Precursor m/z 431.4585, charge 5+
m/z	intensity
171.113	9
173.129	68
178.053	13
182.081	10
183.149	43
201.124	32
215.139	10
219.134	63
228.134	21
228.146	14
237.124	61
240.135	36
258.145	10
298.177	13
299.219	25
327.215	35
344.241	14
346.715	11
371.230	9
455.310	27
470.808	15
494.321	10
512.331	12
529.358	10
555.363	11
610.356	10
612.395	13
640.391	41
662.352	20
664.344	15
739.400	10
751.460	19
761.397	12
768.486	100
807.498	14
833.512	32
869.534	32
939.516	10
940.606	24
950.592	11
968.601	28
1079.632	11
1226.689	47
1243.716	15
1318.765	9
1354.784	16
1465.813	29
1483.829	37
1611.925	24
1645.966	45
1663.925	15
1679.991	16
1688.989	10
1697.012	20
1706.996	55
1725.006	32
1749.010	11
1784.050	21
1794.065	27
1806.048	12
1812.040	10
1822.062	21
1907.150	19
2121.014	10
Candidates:
1) RAVKGQKTVEEKEKLPISL - almost certain
Modifications: none | Precursor mass error: -0.9 ppm | Bond coverage: 15 of 18 | Protein's organism: Caenorhabditis elegans | Measured neutral mass: 2152.256 Da
Marked peaks:
768.486,b7
219.134,y2
1706.996,b15-H2O
1226.689,b11
640.391,b6
1483.829,b13
240.135,int(EK-H2O)
327.215,b3
201.124,y2-H2O
1725.006,b15
869.534,b8
1465.813,b13-H2O
968.601,b9
455.310,b4
1794.065,a16
299.219,a3
1611.925,b14
940.606,a9
1822.062,b16
1697.012,a15
751.460,b7-NH3
1354.784,b12
228.146,b2
612.395,a6
298.177,int(PIS)
512.331,b5
1079.632,b10-H2O
950.592,b9-H2O
494.321,b5-H2O
258.145,int(EK)
371.230,int(EKL)
171.113,int(AV)

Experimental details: Species: Caenorhabditis elegans. Proteolysis was carried out with chymotrypsin.